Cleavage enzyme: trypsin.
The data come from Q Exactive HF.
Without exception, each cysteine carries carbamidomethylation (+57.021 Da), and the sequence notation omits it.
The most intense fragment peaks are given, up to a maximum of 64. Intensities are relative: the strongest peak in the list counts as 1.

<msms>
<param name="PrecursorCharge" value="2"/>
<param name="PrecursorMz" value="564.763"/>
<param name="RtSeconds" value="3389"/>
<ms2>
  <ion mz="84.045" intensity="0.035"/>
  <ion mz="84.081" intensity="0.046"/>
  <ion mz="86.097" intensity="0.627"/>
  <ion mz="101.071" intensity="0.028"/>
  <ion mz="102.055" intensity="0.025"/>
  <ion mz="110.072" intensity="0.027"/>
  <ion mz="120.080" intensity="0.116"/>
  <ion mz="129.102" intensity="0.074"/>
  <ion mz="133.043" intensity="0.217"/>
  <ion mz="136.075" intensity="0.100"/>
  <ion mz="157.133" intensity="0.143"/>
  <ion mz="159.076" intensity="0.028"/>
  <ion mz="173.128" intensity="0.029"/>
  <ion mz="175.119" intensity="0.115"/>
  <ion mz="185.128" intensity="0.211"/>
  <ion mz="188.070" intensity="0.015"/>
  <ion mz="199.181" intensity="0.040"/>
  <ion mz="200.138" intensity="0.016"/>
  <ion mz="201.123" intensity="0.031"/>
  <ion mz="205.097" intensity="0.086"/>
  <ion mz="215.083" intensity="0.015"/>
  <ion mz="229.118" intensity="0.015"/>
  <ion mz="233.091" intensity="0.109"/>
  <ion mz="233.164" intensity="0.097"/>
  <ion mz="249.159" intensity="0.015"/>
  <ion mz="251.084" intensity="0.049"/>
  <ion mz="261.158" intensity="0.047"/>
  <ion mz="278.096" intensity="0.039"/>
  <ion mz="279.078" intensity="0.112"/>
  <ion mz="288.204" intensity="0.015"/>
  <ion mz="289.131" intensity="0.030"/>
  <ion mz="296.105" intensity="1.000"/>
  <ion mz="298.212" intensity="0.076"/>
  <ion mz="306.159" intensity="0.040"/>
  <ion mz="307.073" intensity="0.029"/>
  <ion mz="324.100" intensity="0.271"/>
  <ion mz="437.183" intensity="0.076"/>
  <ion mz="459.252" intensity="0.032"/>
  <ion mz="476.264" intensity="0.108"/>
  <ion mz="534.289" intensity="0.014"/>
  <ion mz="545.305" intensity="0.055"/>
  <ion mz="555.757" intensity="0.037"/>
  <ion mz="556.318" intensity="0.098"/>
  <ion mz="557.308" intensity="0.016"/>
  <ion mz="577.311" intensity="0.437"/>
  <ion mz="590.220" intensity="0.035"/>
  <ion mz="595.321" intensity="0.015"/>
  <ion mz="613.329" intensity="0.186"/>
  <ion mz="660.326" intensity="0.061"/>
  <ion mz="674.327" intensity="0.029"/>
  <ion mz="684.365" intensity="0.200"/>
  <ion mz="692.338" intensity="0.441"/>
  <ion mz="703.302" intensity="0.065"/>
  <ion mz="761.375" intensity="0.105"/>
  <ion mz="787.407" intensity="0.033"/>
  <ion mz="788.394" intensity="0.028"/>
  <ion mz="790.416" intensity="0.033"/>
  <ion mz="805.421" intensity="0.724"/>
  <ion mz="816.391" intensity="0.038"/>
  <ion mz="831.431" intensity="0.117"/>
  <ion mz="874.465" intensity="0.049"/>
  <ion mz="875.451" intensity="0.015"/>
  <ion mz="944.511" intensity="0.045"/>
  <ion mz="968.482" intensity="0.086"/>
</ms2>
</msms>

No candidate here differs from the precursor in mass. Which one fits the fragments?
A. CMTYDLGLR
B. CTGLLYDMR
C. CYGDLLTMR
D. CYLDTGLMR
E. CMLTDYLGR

The answer is D. Counting the matched b and y ions gives 3 for A, 3 for B, 5 for C, 9 for D and 2 for E.

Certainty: 99%
Peak annotations:
m/z 86.097: L/I immonium
m/z 133.043: a1
m/z 136.075: Y immonium
m/z 159.076: internal-TG
m/z 175.119: y1
m/z 201.123: internal-LD-CO
m/z 229.118: internal-LD
m/z 289.131: y2-NH3
m/z 296.105: a2
m/z 306.159: y2
m/z 324.100: b2
m/z 437.183: b3
m/z 476.264: y4
m/z 555.757: p-H2O++
m/z 577.311: y5
m/z 674.327: y6-H2O
m/z 692.338: y6
m/z 787.407: y7-H2O
m/z 788.394: y7-NH3
m/z 805.421: y7
m/z 968.482: y8
Another precursor seems to contribute: AILFAGPPGTGK [z=2] - b2 185.128, b3 298.212, y5 459.252, y7 613.329, y8 684.365, y9 831.431, y10 944.511